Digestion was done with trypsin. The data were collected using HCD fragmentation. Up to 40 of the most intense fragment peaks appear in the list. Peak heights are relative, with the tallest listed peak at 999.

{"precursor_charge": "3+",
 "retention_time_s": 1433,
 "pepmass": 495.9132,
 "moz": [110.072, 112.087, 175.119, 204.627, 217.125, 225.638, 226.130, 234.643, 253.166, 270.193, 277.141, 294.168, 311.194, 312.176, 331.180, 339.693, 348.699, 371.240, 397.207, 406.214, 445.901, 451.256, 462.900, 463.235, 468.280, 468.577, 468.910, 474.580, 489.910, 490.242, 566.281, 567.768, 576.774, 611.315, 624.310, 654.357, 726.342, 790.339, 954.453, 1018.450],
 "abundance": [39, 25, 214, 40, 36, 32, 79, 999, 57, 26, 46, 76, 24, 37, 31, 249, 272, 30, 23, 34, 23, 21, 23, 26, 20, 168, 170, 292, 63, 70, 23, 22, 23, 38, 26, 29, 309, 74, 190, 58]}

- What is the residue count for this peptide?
  11 residues.

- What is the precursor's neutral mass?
  1484.718 Da, i.e. (m/z − 1.00728) × 3.

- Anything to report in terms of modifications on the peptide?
  Yes, as follows: oxidation on M4.

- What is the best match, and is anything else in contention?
  LREM[+15.9949]EDIDHRR (0.99)

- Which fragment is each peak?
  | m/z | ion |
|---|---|
| 175.12 | y1 |
| 468.28 | y3 |
| 234.64 | y3^2+ |
| 348.70 | y5^2+ |
| 406.21 | y6^2+ |
| 270.19 | b2 |
| 790.34 | b6 |
| 1018.45 | b8 |
| 451.26 | y3-NH3 |
| 226.13 | y3-NH3^2+ |
| 566.28 | y4-NH3 |
| 339.69 | y5-H2O^2+ |
| 397.21 | y6-H2O^2+ |
| 253.17 | b2-NH3 |
| 611.32 | b5-CH4SO |
| 726.34 | b6-CH4SO |
| 954.45 | b8-CH4SO |
| 371.24 | a3 |
| 474.58 | prec-CH4SO^3+ |
| 489.91 | prec-H2O^3+ |
| 490.24 | prec-NH3^3+ |
| 294.17 | int(HR) |
| 110.07 | immonium H |
| 112.09 | immonium R-NH3 |